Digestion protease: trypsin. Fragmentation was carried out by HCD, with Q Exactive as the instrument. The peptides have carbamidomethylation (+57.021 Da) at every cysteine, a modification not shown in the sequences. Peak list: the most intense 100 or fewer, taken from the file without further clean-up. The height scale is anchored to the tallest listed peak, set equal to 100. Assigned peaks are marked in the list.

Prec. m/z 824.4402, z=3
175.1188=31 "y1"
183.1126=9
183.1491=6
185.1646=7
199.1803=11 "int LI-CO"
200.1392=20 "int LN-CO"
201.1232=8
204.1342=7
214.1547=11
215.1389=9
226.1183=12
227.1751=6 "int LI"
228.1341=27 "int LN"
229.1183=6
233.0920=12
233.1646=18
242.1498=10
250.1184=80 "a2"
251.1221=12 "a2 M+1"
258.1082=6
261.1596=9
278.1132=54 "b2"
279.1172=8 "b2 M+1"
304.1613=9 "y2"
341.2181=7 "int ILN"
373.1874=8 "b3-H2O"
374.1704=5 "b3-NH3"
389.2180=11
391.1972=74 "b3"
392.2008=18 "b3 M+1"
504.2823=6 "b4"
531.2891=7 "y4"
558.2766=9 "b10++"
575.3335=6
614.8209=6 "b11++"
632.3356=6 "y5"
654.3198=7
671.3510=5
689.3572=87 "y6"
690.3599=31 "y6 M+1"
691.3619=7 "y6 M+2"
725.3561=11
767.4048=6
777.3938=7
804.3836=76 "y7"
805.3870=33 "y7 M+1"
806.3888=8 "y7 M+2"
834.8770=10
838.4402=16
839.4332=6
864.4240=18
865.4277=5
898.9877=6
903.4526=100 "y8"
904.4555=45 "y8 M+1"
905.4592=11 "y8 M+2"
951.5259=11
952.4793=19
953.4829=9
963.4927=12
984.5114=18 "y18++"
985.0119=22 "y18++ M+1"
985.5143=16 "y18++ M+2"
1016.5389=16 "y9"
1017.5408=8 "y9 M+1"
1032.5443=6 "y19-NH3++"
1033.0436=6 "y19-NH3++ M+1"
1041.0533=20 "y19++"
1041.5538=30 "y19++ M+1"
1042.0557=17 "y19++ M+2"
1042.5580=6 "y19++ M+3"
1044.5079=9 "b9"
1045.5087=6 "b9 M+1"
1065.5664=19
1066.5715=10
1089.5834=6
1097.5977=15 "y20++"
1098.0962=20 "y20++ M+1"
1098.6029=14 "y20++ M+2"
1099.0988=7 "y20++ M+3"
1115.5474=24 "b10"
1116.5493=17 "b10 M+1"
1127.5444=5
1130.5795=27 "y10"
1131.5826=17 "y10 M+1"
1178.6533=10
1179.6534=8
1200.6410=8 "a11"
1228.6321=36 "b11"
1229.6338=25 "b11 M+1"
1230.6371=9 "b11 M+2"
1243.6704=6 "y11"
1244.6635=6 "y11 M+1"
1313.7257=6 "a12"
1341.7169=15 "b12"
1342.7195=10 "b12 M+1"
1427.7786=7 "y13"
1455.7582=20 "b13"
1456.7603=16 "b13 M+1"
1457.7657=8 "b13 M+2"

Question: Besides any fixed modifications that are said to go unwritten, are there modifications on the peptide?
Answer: The answer is no.

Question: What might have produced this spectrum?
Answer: NYLIGDRPDAILNIVDGTNIER - 0.99

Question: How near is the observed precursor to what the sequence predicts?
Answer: +6.9 ppm, based on a calculated m/z of 824.4345.

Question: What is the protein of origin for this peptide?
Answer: Ferrous iron transport protein B (feoB_1, A0A173UU14), residues 73 to 94 (shared; other genes: 1).

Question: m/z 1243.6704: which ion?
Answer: m/z 1243.6704 is identified as y11, representing the last 11 residues (LNIVDGTNIER), charge 1+.

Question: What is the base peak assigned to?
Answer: Ion y8 is the peak at m/z 903.4526: the last 8 residues (VDGTNIER), charge 1+.